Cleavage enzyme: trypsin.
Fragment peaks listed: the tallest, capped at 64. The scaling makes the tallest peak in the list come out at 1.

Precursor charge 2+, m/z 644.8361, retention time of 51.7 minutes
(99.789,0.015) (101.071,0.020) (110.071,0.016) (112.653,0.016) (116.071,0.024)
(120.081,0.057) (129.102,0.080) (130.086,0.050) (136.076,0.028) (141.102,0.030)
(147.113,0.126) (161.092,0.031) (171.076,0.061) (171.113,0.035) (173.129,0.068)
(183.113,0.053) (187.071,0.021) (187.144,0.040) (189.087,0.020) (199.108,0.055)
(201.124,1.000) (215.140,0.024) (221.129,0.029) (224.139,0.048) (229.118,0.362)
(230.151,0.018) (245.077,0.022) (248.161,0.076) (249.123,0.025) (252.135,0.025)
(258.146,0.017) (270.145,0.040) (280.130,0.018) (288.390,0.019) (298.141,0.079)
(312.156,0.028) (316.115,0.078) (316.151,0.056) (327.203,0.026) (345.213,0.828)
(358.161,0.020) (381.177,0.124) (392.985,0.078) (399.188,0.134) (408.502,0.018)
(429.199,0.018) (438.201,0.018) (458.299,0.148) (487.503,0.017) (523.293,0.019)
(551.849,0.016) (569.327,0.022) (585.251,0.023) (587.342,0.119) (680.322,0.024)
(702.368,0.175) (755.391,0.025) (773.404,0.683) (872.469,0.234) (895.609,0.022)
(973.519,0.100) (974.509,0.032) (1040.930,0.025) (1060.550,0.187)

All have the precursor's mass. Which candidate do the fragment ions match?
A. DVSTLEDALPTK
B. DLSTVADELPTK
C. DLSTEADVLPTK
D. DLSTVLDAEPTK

DLSTVADELPTK, listed as B. b and y ions that find a matching peak: 5 for A, 12 for B, 9 for C and 9 for D.

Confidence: confident
Peak identities: y1 (147.113), y2 (248.161), y3 (345.213), y4 (458.299), y5 (587.342), y6 (702.368), y7 (773.404), y8 (872.469), y9 (973.519), y10 (1060.550), b2 (229.118), b3 (316.151), y1-H2O (129.102), y1-NH3 (130.086), y2-H2O (230.151), y3-H2O (327.203), y5-H2O (569.327), y7-H2O (755.391), b3-H2O (298.141), b4-H2O (399.188), a2 (201.124), int ST-CO (161.092), int ST-H2O (171.076), int VA (171.113), int AD (187.071), int ST (189.087), int PT (199.108), int DE (245.077), int ADE (316.115), int DEL (358.161), int ADEL (429.199)